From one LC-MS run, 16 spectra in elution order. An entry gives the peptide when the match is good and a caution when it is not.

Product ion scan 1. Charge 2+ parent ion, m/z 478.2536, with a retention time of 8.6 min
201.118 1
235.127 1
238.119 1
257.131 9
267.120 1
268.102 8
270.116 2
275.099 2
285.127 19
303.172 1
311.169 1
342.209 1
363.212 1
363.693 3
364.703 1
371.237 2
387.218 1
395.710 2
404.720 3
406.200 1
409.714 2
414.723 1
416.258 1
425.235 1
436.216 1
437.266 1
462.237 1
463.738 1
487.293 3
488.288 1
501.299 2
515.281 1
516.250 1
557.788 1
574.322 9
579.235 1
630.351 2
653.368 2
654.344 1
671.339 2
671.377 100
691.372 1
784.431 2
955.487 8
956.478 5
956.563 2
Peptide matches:
1) FHPSALAGR (confidence 0.99)
Ions assigned: b(2)-H2O = 267.120 | b(2) = 285.127 | y(3) = 303.172 | y(8)-H2O++ = 395.710 | y(8)++ = 404.720 | y(4) = 416.258 | y(5) = 487.293 | y(6) = 574.322 | y(7)-H2O = 653.368 | y(7)-NH3 = 654.344 | y(7) = 671.377

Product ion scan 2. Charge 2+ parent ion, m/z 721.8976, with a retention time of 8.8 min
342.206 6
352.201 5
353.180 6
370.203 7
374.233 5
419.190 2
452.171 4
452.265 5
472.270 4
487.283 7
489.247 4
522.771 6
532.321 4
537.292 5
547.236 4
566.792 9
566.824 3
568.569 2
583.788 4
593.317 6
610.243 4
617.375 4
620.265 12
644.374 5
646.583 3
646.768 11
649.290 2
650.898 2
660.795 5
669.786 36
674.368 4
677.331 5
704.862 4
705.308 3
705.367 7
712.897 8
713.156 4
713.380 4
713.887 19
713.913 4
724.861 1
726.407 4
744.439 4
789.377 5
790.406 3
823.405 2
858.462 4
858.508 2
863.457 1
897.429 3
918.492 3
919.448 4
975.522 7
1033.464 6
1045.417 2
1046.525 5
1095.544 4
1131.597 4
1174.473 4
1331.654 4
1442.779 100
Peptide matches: no confident match

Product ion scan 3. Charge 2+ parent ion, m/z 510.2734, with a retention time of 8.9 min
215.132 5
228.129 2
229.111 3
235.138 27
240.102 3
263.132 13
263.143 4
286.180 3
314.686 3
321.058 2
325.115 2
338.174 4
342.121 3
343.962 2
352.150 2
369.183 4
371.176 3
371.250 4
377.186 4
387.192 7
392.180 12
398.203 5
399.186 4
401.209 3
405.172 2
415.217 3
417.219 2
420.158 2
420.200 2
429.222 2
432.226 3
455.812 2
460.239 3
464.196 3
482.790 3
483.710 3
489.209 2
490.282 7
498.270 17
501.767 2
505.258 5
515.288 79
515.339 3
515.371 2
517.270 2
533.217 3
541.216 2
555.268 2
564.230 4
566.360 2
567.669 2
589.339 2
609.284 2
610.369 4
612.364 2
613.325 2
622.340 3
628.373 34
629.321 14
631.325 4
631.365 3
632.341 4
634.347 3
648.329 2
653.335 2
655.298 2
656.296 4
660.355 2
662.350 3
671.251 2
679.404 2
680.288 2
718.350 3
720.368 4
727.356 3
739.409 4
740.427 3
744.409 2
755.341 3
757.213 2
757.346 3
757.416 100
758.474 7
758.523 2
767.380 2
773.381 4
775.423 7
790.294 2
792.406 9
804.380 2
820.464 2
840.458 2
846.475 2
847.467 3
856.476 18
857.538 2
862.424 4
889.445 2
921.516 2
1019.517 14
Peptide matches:
1) YVEIPDRK (confidence 0.65)
Ions assigned: a(2) = 235.138 | b(2) = 263.143 | y(2)-NH3 = 286.180 | y(5)++ = 314.686 | internal-PDR = 369.183 | b(3) = 392.180 | y(3)-NH3 = 401.209 | y(4)-NH3 = 498.270 | p-NH3++ = 501.767 | b(4) = 505.258 | y(4) = 515.288 | y(5)-H2O = 610.369 | y(5) = 628.373 | y(6)-H2O = 739.409 | y(6) = 757.416 | y(7) = 856.476

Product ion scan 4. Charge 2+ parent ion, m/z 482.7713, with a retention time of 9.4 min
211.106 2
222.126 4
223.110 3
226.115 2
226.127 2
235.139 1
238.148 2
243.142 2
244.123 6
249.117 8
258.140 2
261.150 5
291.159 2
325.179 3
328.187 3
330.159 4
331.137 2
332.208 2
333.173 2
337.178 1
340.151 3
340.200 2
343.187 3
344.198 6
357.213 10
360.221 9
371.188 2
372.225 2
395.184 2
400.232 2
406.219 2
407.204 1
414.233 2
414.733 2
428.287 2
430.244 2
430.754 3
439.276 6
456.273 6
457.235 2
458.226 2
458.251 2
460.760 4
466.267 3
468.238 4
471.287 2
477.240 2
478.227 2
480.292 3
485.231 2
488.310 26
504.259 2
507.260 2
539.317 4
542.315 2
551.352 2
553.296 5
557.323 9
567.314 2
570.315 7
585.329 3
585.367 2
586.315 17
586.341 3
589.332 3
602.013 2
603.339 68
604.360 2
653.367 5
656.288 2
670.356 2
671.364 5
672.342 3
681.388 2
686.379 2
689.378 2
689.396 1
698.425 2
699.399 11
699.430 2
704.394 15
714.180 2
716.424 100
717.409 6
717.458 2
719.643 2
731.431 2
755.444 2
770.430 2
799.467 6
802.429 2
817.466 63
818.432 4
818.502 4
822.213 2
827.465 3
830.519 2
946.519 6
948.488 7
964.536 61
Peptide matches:
1) FTIDKVNK (confidence 0.99)
Ions assigned: y(2)-H2O = 243.142 | y(2)-NH3 = 244.123 | b(2) = 249.117 | y(2) = 261.150 | b(3)-H2O = 344.198 | y(3) = 360.221 | y(7)-H2O++ = 400.232 | internal-DKVN = 457.235 | y(4)-NH3 = 471.287 | b(4) = 477.240 | y(4) = 488.310 | y(5)-H2O = 585.329 | y(5)-NH3 = 586.315 | y(5) = 603.339 | b(6)-H2O = 686.379 | y(6)-H2O = 698.425 | y(6)-NH3 = 699.399 | b(6) = 704.394 | y(6) = 716.424 | y(7)-H2O = 799.467 | y(7) = 817.466 | b(7) = 818.432 | p = 964.536

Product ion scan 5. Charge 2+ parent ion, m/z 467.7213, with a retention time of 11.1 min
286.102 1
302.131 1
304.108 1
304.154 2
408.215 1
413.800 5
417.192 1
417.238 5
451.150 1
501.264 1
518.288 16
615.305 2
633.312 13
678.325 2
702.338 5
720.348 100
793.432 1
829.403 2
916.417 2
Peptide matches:
1) DVSDTIER (confidence 0.95)
Ions assigned: internal-SDT-H2O = 286.102 | b(3) = 302.131 | internal-SDT = 304.108 | y(2) = 304.154 | internal-SDTI = 417.192 | y(3) = 417.238 | y(4)-NH3 = 501.264 | y(4) = 518.288 | y(5)-H2O = 615.305 | y(5) = 633.312 | y(6)-H2O = 702.338 | y(6) = 720.348

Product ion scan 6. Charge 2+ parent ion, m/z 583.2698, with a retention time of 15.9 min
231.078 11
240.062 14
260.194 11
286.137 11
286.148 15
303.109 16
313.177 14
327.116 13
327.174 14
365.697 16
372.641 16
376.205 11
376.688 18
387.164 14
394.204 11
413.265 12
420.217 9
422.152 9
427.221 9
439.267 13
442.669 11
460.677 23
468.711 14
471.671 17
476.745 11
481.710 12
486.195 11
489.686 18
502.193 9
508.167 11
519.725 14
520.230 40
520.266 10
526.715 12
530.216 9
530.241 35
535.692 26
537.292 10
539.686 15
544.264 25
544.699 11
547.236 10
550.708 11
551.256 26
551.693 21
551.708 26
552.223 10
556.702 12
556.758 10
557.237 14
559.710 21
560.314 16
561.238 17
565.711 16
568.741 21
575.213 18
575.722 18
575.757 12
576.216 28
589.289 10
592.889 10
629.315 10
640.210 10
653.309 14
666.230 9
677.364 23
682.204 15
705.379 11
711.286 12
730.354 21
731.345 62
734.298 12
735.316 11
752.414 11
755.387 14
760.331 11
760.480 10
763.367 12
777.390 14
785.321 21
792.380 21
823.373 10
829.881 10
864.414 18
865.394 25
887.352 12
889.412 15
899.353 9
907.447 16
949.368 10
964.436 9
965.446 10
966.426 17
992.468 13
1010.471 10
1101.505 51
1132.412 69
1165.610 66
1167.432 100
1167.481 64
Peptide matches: unassigned

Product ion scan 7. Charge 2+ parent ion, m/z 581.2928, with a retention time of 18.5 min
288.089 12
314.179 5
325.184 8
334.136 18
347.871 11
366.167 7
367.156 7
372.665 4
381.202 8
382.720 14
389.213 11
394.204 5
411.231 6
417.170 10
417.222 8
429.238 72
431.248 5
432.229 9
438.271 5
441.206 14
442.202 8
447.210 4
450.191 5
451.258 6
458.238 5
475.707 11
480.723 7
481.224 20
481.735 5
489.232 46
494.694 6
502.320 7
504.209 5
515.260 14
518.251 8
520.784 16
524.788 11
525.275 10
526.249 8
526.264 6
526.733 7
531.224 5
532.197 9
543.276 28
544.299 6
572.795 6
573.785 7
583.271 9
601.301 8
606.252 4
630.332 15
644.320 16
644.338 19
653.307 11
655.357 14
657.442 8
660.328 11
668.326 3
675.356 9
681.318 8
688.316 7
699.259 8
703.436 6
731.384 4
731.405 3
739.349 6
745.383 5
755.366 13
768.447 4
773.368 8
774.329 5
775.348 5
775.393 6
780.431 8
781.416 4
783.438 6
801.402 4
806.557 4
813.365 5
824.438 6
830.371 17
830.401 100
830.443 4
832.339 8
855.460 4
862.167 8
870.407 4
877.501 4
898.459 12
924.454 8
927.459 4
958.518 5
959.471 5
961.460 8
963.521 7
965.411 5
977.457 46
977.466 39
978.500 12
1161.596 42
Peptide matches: no peptide assigned

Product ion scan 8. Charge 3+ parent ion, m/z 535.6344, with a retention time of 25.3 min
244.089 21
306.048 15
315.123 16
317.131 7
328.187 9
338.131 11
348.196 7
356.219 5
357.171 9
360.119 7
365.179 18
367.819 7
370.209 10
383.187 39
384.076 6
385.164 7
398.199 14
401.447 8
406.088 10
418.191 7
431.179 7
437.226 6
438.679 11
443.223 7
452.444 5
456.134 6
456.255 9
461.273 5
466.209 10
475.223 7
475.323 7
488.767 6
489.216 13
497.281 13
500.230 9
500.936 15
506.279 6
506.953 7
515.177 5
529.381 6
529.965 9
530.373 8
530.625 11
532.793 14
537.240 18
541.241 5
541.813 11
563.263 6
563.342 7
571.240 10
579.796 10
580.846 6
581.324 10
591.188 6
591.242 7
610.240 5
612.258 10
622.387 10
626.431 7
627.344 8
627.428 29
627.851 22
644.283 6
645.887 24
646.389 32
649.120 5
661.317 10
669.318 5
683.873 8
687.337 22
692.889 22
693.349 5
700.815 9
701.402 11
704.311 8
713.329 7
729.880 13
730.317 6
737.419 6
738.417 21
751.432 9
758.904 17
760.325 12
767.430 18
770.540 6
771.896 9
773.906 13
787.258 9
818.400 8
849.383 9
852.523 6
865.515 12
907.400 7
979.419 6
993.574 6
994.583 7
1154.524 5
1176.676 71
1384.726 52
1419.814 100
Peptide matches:
1) ANEILAQKDFLSKK (confidence 0.95)
Ions assigned: y(4) = 475.323 | y(8)-NH3++ = 488.767 | y(8)++ = 497.281 | p-NH3+++ = 529.965 | y(10)-NH3++ = 580.846 | y(5) = 622.387 | y(11)++ = 645.887 | y(11)++ M+1 = 646.389 | y(12)-H2O++ = 701.402 | y(6) = 737.419 | y(13)++ = 767.430 | y(7) = 865.515 | y(8) = 993.574 | y(8) M+1 = 994.583 | y(12) = 1419.814

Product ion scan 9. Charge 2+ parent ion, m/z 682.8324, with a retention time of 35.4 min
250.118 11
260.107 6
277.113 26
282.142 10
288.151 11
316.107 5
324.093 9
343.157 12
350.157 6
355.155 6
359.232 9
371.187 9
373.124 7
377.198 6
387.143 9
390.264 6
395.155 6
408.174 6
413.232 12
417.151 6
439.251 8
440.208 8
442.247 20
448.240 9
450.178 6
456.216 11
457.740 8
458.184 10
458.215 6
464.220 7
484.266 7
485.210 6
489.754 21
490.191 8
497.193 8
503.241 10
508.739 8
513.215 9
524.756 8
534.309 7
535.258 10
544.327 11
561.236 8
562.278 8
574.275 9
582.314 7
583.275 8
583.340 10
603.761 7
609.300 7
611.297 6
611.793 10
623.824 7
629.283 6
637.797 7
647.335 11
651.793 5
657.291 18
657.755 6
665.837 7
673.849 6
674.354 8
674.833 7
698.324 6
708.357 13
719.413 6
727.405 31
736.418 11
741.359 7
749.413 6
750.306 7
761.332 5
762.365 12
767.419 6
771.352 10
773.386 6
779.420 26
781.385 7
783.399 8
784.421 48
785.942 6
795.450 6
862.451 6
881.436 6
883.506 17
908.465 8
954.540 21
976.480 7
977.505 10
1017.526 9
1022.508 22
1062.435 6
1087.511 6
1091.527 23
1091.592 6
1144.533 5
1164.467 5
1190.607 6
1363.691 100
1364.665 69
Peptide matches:
1) NEVDQAIFATEK (confidence 0.75)
Ions assigned: b(3) = 343.157 | y(3) = 377.198 | y(4) = 448.240 | b(4) = 458.184 | y(9)-NH3++ = 503.241 | a(6) = 629.283 | b(6) = 657.291 | y(7) = 779.420 | y(9) = 1022.508 | p = 1364.665

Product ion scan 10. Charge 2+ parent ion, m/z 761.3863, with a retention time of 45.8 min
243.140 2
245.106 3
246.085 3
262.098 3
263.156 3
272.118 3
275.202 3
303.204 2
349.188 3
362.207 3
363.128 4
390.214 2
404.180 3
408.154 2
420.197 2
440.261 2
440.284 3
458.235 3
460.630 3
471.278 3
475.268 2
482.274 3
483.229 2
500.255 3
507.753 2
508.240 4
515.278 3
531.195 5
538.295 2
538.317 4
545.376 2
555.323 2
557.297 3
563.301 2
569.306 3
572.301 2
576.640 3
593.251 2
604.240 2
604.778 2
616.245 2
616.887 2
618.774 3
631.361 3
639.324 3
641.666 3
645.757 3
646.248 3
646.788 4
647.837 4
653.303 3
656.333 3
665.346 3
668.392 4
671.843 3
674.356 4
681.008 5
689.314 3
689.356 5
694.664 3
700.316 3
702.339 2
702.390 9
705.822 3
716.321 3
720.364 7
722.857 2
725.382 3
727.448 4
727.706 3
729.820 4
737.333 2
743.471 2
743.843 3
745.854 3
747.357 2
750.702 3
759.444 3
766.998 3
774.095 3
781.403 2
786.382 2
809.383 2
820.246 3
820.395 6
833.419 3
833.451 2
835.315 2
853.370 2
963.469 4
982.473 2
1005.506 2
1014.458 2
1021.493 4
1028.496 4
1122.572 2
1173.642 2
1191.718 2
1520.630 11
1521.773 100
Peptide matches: no reliable match

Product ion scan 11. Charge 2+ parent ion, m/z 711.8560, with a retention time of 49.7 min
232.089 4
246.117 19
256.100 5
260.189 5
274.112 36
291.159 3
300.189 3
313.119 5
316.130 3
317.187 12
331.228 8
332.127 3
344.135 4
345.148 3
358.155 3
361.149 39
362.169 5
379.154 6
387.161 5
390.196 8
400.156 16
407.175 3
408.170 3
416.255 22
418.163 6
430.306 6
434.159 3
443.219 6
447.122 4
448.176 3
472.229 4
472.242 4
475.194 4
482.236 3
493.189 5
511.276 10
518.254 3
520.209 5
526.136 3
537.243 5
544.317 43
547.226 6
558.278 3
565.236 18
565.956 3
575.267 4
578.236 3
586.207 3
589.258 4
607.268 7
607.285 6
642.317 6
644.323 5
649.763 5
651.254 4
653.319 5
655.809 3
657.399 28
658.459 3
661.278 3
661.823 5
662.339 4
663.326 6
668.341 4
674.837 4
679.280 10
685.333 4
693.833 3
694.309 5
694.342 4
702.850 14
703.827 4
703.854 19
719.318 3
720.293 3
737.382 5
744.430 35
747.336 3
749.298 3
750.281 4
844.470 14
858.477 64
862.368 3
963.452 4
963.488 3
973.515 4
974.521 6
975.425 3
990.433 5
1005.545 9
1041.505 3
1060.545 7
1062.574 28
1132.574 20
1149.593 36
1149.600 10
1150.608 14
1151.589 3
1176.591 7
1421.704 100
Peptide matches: unassigned

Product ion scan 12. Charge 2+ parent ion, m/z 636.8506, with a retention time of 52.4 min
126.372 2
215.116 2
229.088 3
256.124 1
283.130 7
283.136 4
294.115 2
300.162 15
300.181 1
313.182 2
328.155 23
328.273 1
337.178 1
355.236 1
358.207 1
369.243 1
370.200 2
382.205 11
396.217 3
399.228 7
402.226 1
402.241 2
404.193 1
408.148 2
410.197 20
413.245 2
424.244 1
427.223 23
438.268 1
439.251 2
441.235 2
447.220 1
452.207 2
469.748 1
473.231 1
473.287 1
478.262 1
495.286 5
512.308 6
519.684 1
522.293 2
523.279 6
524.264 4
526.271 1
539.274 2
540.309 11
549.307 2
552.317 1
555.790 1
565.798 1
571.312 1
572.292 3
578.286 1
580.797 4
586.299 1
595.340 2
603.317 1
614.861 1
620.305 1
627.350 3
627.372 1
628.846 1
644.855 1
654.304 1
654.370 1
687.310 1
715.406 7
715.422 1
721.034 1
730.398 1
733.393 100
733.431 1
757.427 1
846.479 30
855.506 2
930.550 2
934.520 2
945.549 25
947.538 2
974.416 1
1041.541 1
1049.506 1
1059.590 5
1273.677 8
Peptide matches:
1) GGNVVIPSFAVGR (confidence 0.85)
Ions assigned: y(2)-NH3 = 215.116 | b(3) = 229.088 | a(4) = 300.162 | internal-NVV = 313.182 | b(4) = 328.155 | a(5) = 399.228 | y(4) = 402.241 | b(5)-NH3 = 410.197 | b(5) = 427.223 | y(9)++ = 473.287 | b(6)-H2O = 522.293 | b(6)-NH3 = 523.279 | b(6) = 540.309 | y(5) = 549.307 | y(11)-NH3++ = 571.312 | y(7) = 733.393 | y(8) = 846.479 | y(9) = 945.549

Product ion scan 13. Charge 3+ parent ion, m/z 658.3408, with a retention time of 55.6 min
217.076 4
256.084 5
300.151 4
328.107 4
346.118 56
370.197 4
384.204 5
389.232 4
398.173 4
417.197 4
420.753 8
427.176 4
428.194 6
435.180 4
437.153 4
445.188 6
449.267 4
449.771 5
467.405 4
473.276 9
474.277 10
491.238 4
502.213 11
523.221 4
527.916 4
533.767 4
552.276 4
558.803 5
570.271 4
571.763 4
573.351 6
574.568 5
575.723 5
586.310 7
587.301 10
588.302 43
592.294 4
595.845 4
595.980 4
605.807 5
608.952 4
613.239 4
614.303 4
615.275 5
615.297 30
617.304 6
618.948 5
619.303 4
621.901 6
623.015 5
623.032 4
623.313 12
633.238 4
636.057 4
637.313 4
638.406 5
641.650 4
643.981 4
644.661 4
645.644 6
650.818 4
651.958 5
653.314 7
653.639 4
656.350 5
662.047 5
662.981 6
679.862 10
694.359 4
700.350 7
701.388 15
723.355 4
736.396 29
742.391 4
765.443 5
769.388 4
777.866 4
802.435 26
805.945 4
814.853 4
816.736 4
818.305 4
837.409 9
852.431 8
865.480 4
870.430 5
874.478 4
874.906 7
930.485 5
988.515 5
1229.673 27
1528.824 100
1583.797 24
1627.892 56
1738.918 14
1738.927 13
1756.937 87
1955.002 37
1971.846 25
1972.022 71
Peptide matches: no reliable match

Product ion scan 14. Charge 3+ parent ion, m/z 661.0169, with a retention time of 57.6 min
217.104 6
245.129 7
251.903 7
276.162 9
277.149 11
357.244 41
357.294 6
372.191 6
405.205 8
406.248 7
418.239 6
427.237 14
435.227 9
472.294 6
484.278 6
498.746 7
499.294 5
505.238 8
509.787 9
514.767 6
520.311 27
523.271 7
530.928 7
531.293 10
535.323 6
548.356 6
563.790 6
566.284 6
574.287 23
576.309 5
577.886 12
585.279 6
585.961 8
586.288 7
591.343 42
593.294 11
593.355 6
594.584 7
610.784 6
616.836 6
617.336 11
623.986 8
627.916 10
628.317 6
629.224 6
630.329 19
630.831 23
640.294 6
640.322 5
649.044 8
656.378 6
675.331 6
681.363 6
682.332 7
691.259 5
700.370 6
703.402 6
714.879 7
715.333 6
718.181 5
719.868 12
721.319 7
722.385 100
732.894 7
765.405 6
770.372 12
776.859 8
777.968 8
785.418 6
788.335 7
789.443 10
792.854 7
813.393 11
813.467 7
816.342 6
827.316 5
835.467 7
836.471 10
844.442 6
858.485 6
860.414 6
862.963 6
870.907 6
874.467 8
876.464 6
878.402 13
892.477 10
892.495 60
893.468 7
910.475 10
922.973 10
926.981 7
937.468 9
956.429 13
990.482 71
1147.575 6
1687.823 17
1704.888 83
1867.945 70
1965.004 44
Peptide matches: unknown

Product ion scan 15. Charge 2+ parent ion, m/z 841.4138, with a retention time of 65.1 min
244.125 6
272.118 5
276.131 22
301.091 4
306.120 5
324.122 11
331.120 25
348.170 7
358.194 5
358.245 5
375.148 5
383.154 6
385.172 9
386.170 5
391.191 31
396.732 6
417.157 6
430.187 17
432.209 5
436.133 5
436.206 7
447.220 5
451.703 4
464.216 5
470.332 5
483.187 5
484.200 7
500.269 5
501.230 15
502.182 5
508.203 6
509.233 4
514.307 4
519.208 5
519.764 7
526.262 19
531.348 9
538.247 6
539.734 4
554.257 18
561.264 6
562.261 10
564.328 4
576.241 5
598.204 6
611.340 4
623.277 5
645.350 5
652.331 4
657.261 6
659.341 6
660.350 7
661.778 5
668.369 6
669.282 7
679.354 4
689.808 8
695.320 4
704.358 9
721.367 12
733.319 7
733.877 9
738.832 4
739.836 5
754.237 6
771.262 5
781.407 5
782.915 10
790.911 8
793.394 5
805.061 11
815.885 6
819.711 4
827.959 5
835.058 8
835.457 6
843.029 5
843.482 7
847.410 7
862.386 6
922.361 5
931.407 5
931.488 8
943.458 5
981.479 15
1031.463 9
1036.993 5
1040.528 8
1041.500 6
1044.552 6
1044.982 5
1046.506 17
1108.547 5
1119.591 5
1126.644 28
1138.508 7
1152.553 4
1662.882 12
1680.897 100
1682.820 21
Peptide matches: no peptide assigned

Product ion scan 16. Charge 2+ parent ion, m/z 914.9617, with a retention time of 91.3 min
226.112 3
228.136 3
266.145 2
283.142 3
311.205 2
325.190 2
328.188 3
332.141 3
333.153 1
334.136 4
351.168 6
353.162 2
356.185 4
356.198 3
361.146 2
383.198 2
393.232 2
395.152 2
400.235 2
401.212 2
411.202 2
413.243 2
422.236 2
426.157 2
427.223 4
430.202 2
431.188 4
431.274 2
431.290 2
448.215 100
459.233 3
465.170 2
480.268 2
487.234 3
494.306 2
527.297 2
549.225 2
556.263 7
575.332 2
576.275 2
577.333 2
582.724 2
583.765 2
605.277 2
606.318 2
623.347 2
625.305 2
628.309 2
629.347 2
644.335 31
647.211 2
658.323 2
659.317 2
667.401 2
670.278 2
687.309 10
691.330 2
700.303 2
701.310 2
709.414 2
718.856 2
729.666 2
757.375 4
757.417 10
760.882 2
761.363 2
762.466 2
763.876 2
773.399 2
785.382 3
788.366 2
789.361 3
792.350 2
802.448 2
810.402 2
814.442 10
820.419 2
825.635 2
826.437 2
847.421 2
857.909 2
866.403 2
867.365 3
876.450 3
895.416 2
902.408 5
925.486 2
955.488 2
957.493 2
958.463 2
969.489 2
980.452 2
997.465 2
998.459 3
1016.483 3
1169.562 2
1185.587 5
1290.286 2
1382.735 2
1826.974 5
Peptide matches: unassigned

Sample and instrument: Digested with trypsin.